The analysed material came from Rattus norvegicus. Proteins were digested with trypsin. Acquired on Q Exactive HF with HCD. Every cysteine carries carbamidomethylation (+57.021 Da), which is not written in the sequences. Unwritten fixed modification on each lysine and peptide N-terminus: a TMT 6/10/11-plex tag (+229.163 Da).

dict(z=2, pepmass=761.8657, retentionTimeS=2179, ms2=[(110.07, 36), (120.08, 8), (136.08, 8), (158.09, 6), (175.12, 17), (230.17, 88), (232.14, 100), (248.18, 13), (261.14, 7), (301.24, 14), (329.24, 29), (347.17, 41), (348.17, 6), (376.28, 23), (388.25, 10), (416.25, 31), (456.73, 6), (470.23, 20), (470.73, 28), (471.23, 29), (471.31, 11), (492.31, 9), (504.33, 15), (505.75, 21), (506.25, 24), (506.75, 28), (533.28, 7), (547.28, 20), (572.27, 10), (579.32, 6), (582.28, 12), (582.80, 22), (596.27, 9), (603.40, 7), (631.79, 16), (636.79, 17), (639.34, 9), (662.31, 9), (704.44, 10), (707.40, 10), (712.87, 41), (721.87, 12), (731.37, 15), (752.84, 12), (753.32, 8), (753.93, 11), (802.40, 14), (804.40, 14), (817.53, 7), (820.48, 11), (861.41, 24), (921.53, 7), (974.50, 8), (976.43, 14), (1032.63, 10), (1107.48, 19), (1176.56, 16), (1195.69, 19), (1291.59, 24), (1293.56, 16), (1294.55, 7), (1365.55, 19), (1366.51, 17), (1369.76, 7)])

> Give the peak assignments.
m/z 158.09: y1-NH3
m/z 175.12: y1
m/z 230.17: whole tag
m/z 232.14: y2
m/z 347.17: y3
m/z 388.25: a1
m/z 416.25: b1
m/z 662.31: y6
m/z 861.41: b6
m/z 974.50: b7
m/z 976.43: y10
m/z 1107.48: y11
m/z 1176.56: b9
m/z 1291.59: b10

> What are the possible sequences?
WMGGAELSDDGR
Estimated confidence: very strong, 99%
Alternatives: -
Probable co-eluting peptide: VYSQLTVQK (2+), giving y1 376.28, y2 504.33, y3 603.40, b4 707.40, y5 817.53, b5 820.48, b6 921.53, y7 1032.63, y8 1195.69